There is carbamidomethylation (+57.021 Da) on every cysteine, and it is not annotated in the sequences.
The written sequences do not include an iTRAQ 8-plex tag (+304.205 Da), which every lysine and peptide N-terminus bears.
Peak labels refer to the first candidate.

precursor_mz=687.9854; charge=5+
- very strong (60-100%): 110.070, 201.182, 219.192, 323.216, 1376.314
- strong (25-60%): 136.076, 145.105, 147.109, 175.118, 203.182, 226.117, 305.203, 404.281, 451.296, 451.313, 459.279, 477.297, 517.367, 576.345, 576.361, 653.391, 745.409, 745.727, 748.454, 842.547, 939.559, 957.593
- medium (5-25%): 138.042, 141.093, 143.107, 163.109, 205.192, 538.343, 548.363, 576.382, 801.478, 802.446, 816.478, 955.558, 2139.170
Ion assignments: 576.36 is b3+; 745.41 is y18+++; 175.12 is y1+; 477.30 is b2+; 136.08 is immonium Y; 801.48 is b5+
Proposed peptide: ATVPQMVVAPSATGINRPTYPSSKPTR as its M+1 isotope, toss-up
Neutral mass: 3434.891 Da (M+1 peak)

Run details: Source organism: Arachis hypogaea. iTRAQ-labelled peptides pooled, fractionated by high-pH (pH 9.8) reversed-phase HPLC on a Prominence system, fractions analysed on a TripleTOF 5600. Sample details: run type: fraction series; material: shell; extract: high-pH reversed-phase peptide fraction; itraq channels: mixed treatment conditions. The digesting enzyme was trypsin. Acquisition was done on TripleTOF 5600.